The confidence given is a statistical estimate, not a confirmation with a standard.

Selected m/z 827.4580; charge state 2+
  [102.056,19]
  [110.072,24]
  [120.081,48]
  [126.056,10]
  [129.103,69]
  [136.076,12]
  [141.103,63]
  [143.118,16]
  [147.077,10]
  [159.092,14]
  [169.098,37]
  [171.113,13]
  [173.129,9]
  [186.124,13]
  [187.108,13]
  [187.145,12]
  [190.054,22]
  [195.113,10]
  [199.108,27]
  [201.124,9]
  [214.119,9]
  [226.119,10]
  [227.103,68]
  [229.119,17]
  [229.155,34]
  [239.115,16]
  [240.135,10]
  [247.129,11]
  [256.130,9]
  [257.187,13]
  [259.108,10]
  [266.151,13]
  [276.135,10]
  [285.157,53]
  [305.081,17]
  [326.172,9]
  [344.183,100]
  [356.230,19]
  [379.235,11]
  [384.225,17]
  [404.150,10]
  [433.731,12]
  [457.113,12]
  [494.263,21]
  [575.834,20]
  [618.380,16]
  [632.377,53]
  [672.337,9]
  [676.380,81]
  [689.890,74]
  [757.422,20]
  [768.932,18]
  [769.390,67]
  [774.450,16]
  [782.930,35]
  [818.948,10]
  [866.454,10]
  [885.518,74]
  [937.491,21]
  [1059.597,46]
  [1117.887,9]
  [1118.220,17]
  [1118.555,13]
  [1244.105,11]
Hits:
1. RLASLSEKPPAIDWA - 99%
Elemental formula: C75H120N20O22
Theoretical neutral mass: 1652.8886 Da
Precursor mass error: +7.8 ppm
Bond coverage: 7 of 14
Source protein: ATP synthase peripheral stalk subunit d, mitochondrial (Atp5pd, Q9DCX2)
Residues: 41-55
Organism: Mus musculus
Peaks accounted for: b(13)++ 689.890; b(8) 885.518; y(7) 769.390; b(12)++ 632.377; b(14)++ 782.930; PPAID internal 494.263; b(7) 757.422; b(11)++ 575.834; Imm-E 102.056; Imm-W 159.092; PPA internal 266.151; PPAI internal 379.235; parent-NH3++ 818.948; y(2) 276.135; y(6) 672.337

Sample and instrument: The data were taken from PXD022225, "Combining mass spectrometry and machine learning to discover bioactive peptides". Species: Mus musculus. Experimental condition: material: brain; strain: C57BL/KS; genotype: Lepr db/+; health: lean control; time: age 15 weeks. There was no protease digestion in this experiment. The fragments were produced by HCD.